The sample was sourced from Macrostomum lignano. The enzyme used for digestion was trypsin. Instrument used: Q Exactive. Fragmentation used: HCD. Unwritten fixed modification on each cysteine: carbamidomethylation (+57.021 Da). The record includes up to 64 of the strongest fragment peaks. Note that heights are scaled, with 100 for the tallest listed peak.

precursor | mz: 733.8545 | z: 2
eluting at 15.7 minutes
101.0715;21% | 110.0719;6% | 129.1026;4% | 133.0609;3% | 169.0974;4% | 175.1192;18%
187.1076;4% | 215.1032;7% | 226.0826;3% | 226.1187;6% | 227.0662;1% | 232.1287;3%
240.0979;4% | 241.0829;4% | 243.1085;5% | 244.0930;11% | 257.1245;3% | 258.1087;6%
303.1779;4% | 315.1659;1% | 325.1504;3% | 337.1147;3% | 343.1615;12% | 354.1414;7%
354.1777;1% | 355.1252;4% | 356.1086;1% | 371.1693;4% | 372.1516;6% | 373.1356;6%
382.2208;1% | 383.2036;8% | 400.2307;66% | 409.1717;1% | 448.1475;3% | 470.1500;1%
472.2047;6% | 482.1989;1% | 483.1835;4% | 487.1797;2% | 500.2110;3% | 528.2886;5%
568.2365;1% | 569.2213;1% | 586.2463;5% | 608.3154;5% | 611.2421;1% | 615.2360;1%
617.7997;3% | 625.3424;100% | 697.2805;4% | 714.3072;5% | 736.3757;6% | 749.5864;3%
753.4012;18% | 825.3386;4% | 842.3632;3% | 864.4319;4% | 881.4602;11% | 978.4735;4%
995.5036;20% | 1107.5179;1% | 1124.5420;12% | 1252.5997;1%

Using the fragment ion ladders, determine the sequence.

Precursor (2+) at m/z 733.8545: neutral mass 1465.694 Da.

Start at 19.018 (water plus a proton) and follow the y series from the C-terminus:
y1 175.1192: +156.1014 = R
y2 303.1779: +128.0587 = Q
y3 400.2307: +97.0528 = P
y4 528.2886: +128.0579 = Q
y5 625.3424: +97.0538 = P
y6 753.4012: +128.0588 = Q
y7 881.4602: +128.0590 = Q
y8 995.5036: +114.0434 = N
y9 1124.5420: +129.0384 = E
y10 1252.5997: +128.0577 = Q
Delta (MH+ - last y): 214.10 = maybe D + V; order not shown

Beginning at a proton (1.007), read the b ions from the N-terminus:
b2 215.1032: +214.0959 = maybe D + V; order not shown
b3 343.1615: +128.0583 = Q
b4 472.2047: +129.0432 = E
b5 586.2463: +114.0416 = N
b6 714.3072: +128.0609 = Q
b7 842.3632: +128.0560 = Q

Combined: [gap 214.0959]QENQQPQPQR. These steps give only the mass of each gap.

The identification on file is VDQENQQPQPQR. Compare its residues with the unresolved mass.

- VD: calculated 214.095, observed 214.0959
The peptide's calculated mass is 1465.691 Da.

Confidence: high, 99%
Marked peaks:
m/z 175.1192: y1
m/z 303.1779: y2
m/z 400.2307: y3
m/z 528.2886: y4
m/z 625.3424: y5
m/z 753.4012: y6
m/z 881.4602: y7
m/z 995.5036: y8
m/z 1124.5420: y9
m/z 1252.5997: y10
m/z 215.1032: b2
m/z 343.1615: b3
m/z 472.2047: b4
m/z 586.2463: b5
m/z 714.3072: b6
m/z 842.3632: b7
m/z 382.2208: y3-H2O
m/z 383.2036: y3-NH3
m/z 608.3154: y5-NH3
m/z 736.3757: y6-NH3
m/z 864.4319: y7-NH3
m/z 978.4735: y8-NH3
m/z 1107.5179: y9-NH3
m/z 617.7997: y10-H2O 2+
m/z 325.1504: b3-H2O
m/z 568.2365: b5-H2O
m/z 569.2213: b5-NH3
m/z 697.2805: b6-NH3
m/z 825.3386: b7-NH3
m/z 187.1076: a2
m/z 315.1659: a3
m/z 226.1187: QP internal
m/z 240.0979: QE-H2O internal
m/z 243.1085: NQ internal
m/z 244.0930: DQ internal
m/z 257.1245: QQ internal
m/z 258.1087: QE internal
m/z 354.1414: QEN-H2O internal
m/z 354.1777: QQP internal
m/z 355.1252: DQE-H2O internal
m/z 371.1693: NQQ internal
m/z 372.1516: QEN internal
m/z 373.1356: DQE internal
m/z 487.1797: DQEN internal
m/z 500.2110: QENQ internal
m/z 101.0715: immonium Q